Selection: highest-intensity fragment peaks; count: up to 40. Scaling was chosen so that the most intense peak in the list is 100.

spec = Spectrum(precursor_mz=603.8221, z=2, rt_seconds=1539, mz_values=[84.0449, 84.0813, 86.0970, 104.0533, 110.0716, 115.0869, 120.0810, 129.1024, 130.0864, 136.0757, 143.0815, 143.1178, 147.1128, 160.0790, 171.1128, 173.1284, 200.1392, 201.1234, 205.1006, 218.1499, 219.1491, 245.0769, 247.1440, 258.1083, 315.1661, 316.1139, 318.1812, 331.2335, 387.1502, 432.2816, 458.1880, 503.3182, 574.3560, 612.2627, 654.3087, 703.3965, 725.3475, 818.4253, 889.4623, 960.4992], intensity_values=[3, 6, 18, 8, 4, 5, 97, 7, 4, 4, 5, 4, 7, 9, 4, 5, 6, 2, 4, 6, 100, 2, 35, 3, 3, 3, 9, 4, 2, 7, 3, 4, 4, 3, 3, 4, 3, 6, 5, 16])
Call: FVAADEAATLAK
P(correct): 0.99
Elemental formula: C54H87N13O18; Matched intensity: 88%; Bond coverage: 10 of 11; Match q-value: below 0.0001; Species: Aliivibrio salmonicida
Peak labels: 219.1491 [a2], 120.0810 [F immonium], 247.1440 [b2], 86.0970 [L/I immonium], 960.4992 [y10], 318.1812 [b3], 129.1024 [y1-H2O], 432.2816 [y4], 147.1128 [y1], 200.1392 [y2-H2O], 84.0813 [K-NH3 immonium], 818.4253 [y8], 218.1499 [y2], 889.4623 [y9], 143.0815 [int(AA)], 115.0869 [int(AA-CO)], 574.3560 [y6], 331.2335 [y3], 503.3182 [y5], 703.3965 [y7], 130.0864 [y1-NH3], 171.1128 [int(VA)], 143.1178 [int(VA-CO)], 258.1083 [int(AAD)], 316.1139 [int(ADE)], 84.0449 [E-H2O immonium], 245.0769 [int(DE)], 387.1502 [int(AADE)], 201.1234 [y2-NH3]

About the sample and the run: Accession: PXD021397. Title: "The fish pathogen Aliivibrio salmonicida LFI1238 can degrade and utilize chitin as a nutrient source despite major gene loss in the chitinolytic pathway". organism=Aliivibrio salmonicida LFI1238. Sample details: strain: LFI1238; medium: minimal medium with 1% beta-chitin as sole carbon source; time: mid-exponential phase. Proteolysis was carried out with trypsin. Measured on Q Exactive (HCD).